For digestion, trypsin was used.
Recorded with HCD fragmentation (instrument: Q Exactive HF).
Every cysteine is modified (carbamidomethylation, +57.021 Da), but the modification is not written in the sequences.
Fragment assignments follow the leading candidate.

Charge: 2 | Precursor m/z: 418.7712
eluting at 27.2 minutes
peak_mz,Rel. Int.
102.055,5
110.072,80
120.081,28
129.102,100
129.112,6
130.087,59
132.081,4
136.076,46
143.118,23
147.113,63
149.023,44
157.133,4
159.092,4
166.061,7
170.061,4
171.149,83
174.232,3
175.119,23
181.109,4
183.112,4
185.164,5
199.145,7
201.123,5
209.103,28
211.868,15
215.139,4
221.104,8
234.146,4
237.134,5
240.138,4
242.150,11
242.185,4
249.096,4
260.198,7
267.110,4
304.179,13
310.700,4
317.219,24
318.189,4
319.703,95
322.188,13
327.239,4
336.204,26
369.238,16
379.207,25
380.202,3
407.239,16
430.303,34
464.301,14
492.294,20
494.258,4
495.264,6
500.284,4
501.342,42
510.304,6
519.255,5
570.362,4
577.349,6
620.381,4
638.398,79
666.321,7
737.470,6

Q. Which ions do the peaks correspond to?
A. 147.113 [y1], 260.198 [y2], 317.219 [y3], 430.303 [y4], 501.342 [y5], 638.398 [y6], 319.703 [y6 2+], 737.470 [y7], 369.238 [y7 2+], 199.145 [b2], 336.204 [b3], 407.239 [b4], 577.349 [b6], 129.102 [y1-H2O], 130.087 [y1-NH3], 242.185 [y2-H2O], 318.189 [b3-H2O], 171.149 [a2], 181.109 [int(HA-CO)], 209.103 [int(HA)], 237.134 [int(VH)], 242.150 [int(AIG)], 322.188 [int(HAI)], 379.207 [int(HAIG)], 110.072 [H immonium]

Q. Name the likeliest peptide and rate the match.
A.
1. VVHAIGLK (prob. 99%)

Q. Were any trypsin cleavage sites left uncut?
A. Missed cleavages: none.

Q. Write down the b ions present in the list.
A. b2, b3, b4 and b6.